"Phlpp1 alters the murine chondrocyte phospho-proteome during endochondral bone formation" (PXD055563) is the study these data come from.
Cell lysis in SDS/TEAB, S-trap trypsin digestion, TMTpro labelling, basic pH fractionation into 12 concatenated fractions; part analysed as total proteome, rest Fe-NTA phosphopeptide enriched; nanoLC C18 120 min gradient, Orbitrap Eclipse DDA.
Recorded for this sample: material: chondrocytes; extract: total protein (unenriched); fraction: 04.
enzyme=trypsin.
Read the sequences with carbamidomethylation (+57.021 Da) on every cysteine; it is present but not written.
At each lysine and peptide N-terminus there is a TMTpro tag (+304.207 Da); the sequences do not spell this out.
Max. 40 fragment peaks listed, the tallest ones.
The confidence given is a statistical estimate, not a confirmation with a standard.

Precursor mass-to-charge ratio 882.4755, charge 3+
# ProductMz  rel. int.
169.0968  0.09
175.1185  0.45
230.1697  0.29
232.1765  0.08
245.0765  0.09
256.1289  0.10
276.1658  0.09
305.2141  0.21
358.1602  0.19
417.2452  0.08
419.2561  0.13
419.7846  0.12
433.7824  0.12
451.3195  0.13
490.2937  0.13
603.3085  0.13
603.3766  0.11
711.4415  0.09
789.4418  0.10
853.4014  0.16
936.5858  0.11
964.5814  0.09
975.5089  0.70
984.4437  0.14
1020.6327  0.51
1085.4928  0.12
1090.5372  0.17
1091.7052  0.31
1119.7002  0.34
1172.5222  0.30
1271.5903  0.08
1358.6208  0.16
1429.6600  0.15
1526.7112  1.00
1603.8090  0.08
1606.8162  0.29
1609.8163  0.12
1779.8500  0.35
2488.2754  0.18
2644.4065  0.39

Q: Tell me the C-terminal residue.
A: Arginine (R)

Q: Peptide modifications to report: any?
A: None to report.

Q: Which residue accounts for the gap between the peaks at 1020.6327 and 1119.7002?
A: The separation is 99.0675, consistent with valine (V) at residue mass 99.0684.

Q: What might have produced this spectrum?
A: KEPGVPASVSTMSYGELER, 99%

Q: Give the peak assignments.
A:
* 1526.7112 = y14
* 1020.6327 = b4
* 175.1185 = y1
* 1779.8500 = y17
* 1119.7002 = b5
* 1091.7052 = a5
* 1172.5222 = y10
* 305.2141 = whole tag
* 853.4014 = y7
* 1358.6208 = y12
* 1429.6600 = y13
* 984.4437 = y8
* 603.3085 = y5
* 1085.4928 = y9
* 433.7824 = b2++
* 256.1289 = internal PAS
* 169.0968 = internal PA
* 417.2452 = y3
* 1271.5903 = y11

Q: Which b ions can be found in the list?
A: b2, b4 and b5.

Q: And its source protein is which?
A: Myosin-14 (Myh14, Q6URW6), residues 222 to 240.